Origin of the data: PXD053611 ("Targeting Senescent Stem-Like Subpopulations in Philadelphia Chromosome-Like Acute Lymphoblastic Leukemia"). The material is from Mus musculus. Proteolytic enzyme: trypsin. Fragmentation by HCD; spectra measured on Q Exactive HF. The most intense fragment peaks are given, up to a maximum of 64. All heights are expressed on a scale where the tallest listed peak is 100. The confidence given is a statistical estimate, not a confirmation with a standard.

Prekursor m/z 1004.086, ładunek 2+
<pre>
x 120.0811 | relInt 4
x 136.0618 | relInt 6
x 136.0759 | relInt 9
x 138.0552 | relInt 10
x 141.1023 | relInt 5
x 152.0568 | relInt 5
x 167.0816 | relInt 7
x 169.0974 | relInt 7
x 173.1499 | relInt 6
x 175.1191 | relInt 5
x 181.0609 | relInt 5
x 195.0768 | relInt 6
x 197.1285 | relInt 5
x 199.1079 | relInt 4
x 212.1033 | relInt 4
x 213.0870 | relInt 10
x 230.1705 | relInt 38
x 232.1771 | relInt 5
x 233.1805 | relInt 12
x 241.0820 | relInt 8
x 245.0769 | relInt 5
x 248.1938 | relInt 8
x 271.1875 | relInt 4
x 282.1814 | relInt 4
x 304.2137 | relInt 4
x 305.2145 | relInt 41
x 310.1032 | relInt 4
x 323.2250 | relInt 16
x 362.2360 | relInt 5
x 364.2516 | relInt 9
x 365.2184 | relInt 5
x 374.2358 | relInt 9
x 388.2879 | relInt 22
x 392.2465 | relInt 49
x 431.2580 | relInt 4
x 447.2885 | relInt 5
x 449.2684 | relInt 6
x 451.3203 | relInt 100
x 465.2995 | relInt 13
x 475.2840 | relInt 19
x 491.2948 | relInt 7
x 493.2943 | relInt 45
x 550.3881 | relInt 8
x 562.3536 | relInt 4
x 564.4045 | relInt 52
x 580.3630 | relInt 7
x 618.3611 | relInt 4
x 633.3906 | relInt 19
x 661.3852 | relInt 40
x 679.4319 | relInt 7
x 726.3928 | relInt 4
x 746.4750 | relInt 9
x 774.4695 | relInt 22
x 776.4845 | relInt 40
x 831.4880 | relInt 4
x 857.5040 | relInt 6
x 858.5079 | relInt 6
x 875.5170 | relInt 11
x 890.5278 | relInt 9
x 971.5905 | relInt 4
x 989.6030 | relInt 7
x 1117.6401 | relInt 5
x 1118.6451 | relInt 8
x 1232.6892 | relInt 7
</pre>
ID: [TMTpro]-STPAITLENPDIK[TMTpro]
Estimated probability: 99%
Mods: a TMTpro tag on the N-terminus and a TMTpro tag on K13
Molecular formula: C77[13C]14H153N17[15N]4O28
Theoretical neutral mass: 2006.1545 Da
Taxon: Mus musculus
Precursor neutral mass: 2006.157 Da
Matched peaks:
m/z 141.10: internal PA-CO
m/z 169.10: internal PA
m/z 199.11: internal TP
m/z 212.10: internal NP
m/z 213.09: internal PD
m/z 282.18: internal PAI
m/z 305.21: whole tag
m/z 364.25: a1
m/z 392.25: b1
m/z 451.32: y1
m/z 465.30: a2
m/z 475.28: b2-H2O
m/z 493.29: b2
m/z 562.35: a3
m/z 564.40: y2
m/z 633.39: a4
m/z 661.39: b4
m/z 679.43: y3
m/z 746.48: a5
m/z 774.47: b5
m/z 776.48: y4
m/z 857.50: b6-H2O
m/z 875.52: b6
m/z 890.53: y5
m/z 1117.64: b8